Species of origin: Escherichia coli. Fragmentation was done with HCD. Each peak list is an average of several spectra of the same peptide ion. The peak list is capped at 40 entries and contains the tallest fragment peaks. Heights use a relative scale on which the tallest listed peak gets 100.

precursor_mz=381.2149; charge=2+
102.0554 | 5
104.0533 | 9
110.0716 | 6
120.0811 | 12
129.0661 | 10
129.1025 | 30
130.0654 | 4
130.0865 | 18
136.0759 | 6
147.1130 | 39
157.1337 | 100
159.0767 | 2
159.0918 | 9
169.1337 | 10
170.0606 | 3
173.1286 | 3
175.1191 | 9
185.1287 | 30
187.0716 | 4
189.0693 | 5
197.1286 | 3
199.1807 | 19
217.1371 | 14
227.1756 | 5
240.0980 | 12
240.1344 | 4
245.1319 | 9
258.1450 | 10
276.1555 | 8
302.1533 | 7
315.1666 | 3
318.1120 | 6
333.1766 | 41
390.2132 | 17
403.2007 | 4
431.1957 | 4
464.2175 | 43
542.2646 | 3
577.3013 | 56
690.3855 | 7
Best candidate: ALLMGEK [99%]
Monoisotopic mass: 760.4153 Da; Order not fixed by the main ion series: none
Interpreted peaks: 102.0554 = imm. E, 104.0533 = imm. M, 129.1025 = y1-H2O, 130.0865 = y1-NH3, 147.1130 = y1, 157.1337 = a2, 159.0767 = internal GE-CO, 185.1287 = b2, 187.0716 = internal GE, 189.0693 = internal MG, 199.1807 = internal LL-CO, 217.1371 = internal LM-CO, 227.1756 = internal LL, 245.1319 = internal LM, 258.1450 = y2-H2O, 276.1555 = y2, 302.1533 = internal LMG, 315.1666 = y3-H2O, 318.1120 = internal MGE, 333.1766 = y3, 431.1957 = internal LMGE, 464.2175 = y4, 577.3013 = y5, 690.3855 = y6